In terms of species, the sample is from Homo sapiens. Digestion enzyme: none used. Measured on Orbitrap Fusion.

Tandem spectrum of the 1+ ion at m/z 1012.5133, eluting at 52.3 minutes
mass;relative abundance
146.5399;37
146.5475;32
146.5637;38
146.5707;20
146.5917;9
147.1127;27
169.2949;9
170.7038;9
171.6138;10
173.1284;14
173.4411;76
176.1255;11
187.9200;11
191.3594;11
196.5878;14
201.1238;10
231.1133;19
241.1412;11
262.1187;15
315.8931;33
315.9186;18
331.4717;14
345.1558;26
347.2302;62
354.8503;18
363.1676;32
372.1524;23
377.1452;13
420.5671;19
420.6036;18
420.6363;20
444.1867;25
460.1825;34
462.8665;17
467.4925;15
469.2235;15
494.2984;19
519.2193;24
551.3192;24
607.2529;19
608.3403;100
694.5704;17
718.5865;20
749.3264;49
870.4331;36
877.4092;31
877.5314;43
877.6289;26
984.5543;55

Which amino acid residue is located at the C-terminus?
Lysine [K].

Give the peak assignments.
147.1127 → y1
347.2302 → y3
494.2984 → y4
551.3192 → y5
608.3403 → y6
870.4331 → y8
519.2193 → b6
444.1867 → b5-H2O
749.3264 → b8-H2O
262.1187 → internal GGF
363.1676 → internal GGFT
377.1452 → internal FDGG

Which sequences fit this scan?
AAFDGGFTVK 99%

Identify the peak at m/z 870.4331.
The m/z 870.4331 peak is y8, meaning the last 8 residues (FDGGFTVK), charge 1+.

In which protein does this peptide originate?
Lon protease homolog 2, peroxisomal (LONP2, Q86WA8), residues 833 to 842.

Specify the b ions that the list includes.
b6.

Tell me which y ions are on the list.
y1, y3, y4, y5, y6 and y8.